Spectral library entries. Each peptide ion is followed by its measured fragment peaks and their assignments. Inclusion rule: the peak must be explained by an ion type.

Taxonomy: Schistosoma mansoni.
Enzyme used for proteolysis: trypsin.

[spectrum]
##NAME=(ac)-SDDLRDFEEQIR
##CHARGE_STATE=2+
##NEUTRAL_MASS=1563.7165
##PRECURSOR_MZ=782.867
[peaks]
112.087   2 (immonium R-NH3)
120.081   10 (immonium F)
175.119   20 (y1)
201.123   7 (int. DL-CO)
227.066   4 (b2-H2O)
229.118   3 (int. DL)
231.061   2 (int. DD)
258.108   1 (int. EQ)
271.177   3 (y2-NH3)
288.203   3 (y2)
360.104   6 (b3)
385.219   1 (int. DLR)
416.261   7 (y3)
473.188   2 (b4)
538.266   1 (y8-NH3++)
545.306   10 (y4)
546.772   1 (y8++)
629.289   2 (b5)
674.347   5 (y5)
744.317   4 (b6)
821.415   17 (y6)
891.384   3 (b7)
918.430   5 (y7-H2O)
936.442   24 (y7)
992.431   1 (a8)
1020.424   12 (b8)
1075.514   7 (y8-NH3)
1149.471   13 (b9)
1205.626   44 (y9)
1277.531   11 (b10)
1320.650   20 (y10)
1564.723   100 (precursor)
Confidence in the match: 99%

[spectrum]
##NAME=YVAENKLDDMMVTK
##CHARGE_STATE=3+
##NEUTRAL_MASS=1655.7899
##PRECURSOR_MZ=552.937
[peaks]
129.102   27 (y1-H2O)
130.086   8 (y1-NH3)
136.076   100 (immonium Y)
143.118   3 (int. VA-CO)
147.113   13 (y1)
171.112   3 (int. VA)
173.092   7 (int. AE-CO)
173.128   11 (int. VT-CO)
201.087   7 (int. AE)
201.123   10 (int. VT)
230.149   5 (y2-H2O)
235.144   48 (a2)
244.091   2 (int. EN)
248.160   19 (y2)
263.139   7 (b2)
347.229   7 (y3)
362.102   6 (int. DDM)
478.267   4 (y4)
493.141   4 (int. DDMM)
609.308   6 (y5)
724.336   5 (y6)
839.362   12 (y7)
952.449   13 (y8)
1080.548   3 (y9)
1306.600   3 (y11-NH3)
1394.652   3 (y12)
Confidence in the match: 99%